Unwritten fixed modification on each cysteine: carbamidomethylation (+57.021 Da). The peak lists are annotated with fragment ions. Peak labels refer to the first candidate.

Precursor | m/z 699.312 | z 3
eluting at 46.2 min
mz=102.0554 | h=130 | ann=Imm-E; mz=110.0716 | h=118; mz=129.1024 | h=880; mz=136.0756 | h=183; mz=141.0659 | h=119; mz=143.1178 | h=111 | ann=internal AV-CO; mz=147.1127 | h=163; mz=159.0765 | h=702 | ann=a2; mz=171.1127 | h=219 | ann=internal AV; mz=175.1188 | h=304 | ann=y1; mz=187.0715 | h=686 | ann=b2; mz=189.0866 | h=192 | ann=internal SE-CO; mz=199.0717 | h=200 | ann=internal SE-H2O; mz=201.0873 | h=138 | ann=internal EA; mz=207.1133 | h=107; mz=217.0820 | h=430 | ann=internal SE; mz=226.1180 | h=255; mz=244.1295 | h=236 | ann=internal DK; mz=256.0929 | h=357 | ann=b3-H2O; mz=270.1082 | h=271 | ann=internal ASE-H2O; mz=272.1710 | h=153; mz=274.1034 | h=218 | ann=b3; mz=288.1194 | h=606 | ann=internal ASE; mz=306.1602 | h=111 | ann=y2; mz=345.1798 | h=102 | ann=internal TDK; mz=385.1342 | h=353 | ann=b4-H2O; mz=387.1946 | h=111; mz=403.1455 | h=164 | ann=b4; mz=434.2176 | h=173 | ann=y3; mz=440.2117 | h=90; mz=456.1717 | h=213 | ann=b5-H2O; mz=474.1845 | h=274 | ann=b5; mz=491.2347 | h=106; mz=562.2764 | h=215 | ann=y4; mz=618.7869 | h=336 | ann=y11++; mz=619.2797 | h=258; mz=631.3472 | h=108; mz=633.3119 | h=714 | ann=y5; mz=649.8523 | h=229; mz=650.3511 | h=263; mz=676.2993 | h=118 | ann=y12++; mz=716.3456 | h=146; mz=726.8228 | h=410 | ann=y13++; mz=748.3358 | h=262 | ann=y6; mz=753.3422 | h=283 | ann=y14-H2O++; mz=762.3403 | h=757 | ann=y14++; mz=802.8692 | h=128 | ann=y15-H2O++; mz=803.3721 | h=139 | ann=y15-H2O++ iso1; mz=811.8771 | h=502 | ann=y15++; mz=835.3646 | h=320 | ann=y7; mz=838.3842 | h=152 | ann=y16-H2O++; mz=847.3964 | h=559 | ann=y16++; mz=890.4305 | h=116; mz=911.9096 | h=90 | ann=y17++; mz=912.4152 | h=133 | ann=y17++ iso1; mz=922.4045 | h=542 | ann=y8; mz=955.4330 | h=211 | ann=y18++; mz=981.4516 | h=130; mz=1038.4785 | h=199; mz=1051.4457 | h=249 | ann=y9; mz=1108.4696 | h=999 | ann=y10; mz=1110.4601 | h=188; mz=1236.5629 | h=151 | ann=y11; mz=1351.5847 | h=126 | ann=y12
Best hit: DASEAVATDKGESSDAQQMR [firm]
Molecular formula: C81H134N26O37S
Theoretical neutral mass: 2094.9124 Da
Bond coverage: 18 of 19
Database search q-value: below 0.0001
Stretches of unproven order: D1-A2

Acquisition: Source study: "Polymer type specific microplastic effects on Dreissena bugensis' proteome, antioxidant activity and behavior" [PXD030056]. Derived from Dreissena rostriformis bugensis. Experimental condition: material: digestive gland. Peptides were generated by digestion with trypsin. The instrument was Q Exactive HF-X.